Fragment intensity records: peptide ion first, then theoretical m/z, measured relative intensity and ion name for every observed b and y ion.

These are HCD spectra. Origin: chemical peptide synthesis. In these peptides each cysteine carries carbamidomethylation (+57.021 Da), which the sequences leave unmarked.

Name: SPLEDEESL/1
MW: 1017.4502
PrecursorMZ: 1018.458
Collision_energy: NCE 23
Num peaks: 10
185.09 3 b2
298.18 4 b3
427.22 21 b4
542.25 25 b5
671.29 44 b6
721.29 11 y6
800.33 100 b7
834.37 5 y7
887.36 55 b8
931.43 4 y8

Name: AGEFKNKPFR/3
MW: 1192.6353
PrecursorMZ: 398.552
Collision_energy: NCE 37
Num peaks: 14
129.07 16 b2
175.12 44 y1
210.12 11 y3^2
258.11 4 b3
322.19 22 y2
331.19 2 y5^2
395.24 12 y6^2
419.24 100 y3
468.77 10 y7^2
547.34 32 y4
561.81 4 y9^2
661.38 71 y5
789.47 20 y6
936.54 7 y7

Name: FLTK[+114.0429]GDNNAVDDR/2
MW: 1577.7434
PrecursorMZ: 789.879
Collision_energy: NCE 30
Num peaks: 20
175.12 13 y1
261.16 19 b2
290.15 30 y2
362.21 6 b3
405.17 18 y3
504.24 11 y4
575.28 10 y5
604.35 6 b4
609.28 25 y10^2
659.80 51 y11^2
689.32 8 y6
716.34 6 y12^2
776.39 3 b6
803.36 19 y7
918.39 14 y8
975.41 100 y9
1075.52 2 b9
1217.55 18 y10
1289.61 2 b11
1318.60 20 y11